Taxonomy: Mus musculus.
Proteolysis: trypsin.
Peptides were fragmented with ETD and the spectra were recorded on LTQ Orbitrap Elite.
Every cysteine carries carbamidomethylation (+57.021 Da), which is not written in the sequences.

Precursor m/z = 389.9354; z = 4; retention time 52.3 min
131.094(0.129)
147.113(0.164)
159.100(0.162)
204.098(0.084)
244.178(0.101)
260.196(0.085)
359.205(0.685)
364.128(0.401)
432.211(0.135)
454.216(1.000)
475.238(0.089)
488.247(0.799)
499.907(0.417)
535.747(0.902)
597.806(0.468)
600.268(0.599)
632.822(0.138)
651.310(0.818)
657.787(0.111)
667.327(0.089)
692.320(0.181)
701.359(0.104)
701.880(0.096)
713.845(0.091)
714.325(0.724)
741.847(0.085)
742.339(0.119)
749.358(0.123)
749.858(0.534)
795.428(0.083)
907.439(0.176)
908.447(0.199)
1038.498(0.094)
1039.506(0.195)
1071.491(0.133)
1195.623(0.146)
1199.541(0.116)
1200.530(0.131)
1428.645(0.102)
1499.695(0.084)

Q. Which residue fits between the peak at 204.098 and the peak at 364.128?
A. Delta = 160.030; match: cysteine (C) with carbamidomethylation (residue mass 160.031).

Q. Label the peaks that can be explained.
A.
z1 131.094
y1 147.113
c2 204.098
z2 244.178
y2 260.196
z3 359.205
c3 364.128
c7²⁺ 454.216
z4 488.247
c8²⁺ 535.747
z9²⁺ 597.806
c9²⁺ 600.268
z5 651.310
c10²⁺ 657.787
y5 667.327
c11²⁺ 714.325
y6 795.428
z8 1038.498
z8+H 1039.506

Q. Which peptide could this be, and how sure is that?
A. DACRMQKYEDIK
Conf.: 99%

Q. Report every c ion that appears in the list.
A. c2, c3, c7, c8, c9, c10 and c11.

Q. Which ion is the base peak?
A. m/z: 454.216 | Ion: c7²⁺ | Description: the first 7 residues (DACRMQK), charge 2+